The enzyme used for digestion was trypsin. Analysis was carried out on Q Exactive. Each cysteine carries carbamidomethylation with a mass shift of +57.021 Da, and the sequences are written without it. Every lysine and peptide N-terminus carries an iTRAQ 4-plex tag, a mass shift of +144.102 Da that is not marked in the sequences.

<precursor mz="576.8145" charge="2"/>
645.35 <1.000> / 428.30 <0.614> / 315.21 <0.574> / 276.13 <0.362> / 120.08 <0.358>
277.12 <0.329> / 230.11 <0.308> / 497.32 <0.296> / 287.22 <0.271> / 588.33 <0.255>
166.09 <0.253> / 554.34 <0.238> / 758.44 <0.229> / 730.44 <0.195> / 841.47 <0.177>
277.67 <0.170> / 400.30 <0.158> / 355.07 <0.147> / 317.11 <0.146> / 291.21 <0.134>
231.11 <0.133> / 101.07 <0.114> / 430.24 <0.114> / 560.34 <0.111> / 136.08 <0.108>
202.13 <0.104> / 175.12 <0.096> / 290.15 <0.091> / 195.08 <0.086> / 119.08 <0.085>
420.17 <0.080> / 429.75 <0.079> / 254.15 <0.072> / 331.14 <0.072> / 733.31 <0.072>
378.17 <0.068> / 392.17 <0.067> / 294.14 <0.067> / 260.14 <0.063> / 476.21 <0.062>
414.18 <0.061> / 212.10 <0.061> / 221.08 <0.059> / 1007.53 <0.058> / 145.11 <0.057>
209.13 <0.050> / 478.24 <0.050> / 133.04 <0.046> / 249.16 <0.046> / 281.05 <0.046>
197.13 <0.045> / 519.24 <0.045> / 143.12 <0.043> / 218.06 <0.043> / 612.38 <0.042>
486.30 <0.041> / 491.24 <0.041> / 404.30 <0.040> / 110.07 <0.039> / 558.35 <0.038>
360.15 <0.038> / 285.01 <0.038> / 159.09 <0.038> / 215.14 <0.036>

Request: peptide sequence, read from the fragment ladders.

Converting the precursor at m/z 576.8145 (2+) to neutral mass gives 1151.614 Da.

With a proton (1.007) as the starting point, the b ladder from the N-terminus reads:
b1 202.13: +201.12 = G with the terminal +144.10
b2 315.21: +113.08 = L/I
b3 428.30: +113.09 = L/I
b4 588.33: +160.03 = C(+57.02)
b5 645.35: +57.02 = G
b6 758.44: +113.09 = L/I
Remaining mass between the last b ion and MH+ - H2O: 376.17 = a stretch that the mass alone does not identify

Together the steps give GLLCGL{376.17}, with each open stretch written as its mass. L is written for L/I.

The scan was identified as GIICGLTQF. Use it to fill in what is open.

376.17: TQF, 376.175 by calculation
Peptide mass: 1151.613 Da (calculated).

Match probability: 0.99
Ion assignments: y1 166.09; y2 294.14; b1 202.13; b2 315.21; b3 428.30; b4 588.33; b5 645.35; b6 758.44; y2-H2O 276.13; y2-NH3 277.12; y3-NH3 378.17; b7-H2O 841.47; a2 287.22; a3 400.30; a4 560.34; a6 730.44; internal LT-H2O 197.13; internal TQ-H2O 212.10; internal LT 215.14; internal CG 218.06; internal TQ 230.11; internal ICG 331.14; Imm-Q 101.07; Imm-F 120.08; Imm-C(cam) 133.04; cleaved tag 145.11